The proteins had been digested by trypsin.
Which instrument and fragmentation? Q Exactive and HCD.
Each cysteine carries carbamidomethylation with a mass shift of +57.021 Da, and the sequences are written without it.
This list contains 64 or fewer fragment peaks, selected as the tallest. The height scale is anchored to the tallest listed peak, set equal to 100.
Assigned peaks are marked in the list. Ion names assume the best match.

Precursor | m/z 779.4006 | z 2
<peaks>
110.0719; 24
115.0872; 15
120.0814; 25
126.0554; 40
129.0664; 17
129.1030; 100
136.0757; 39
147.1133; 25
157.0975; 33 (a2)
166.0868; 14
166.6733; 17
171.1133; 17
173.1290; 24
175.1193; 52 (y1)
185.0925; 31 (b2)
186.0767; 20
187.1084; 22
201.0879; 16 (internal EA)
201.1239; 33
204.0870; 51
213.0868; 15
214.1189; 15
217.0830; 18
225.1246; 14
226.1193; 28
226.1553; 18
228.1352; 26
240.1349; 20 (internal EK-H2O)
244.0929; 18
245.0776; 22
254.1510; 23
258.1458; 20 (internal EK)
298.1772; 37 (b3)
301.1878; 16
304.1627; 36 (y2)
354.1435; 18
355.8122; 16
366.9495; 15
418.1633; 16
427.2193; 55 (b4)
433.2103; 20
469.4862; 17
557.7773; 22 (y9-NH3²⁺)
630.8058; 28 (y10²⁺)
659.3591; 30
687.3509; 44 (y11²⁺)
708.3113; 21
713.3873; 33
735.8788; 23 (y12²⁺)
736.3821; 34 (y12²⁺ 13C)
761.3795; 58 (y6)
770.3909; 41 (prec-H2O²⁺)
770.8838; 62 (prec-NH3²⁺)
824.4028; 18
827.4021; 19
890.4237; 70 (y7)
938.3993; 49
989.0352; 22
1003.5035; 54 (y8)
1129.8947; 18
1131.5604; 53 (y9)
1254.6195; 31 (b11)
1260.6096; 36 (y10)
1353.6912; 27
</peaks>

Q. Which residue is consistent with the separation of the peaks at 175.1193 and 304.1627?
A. A gap of 129.0434 fits glutamate (E), residue mass 129.0426.

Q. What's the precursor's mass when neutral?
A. It is 1556.787 Da, since (m/z − 1.00728) × 2 gives that value.

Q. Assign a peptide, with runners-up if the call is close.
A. SPLEQLEAEKEER (fairly high, 90%)

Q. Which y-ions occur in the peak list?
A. y1, y2, y6, y7, y8, y9, y10, y11 and y12.

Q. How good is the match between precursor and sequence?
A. The m/z calculates to 779.3914, so the error is +11.8 ppm.

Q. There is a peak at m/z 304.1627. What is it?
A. You are looking at y2 at m/z 304.1627, which corresponds to the last 2 residues (ER), charge 1+.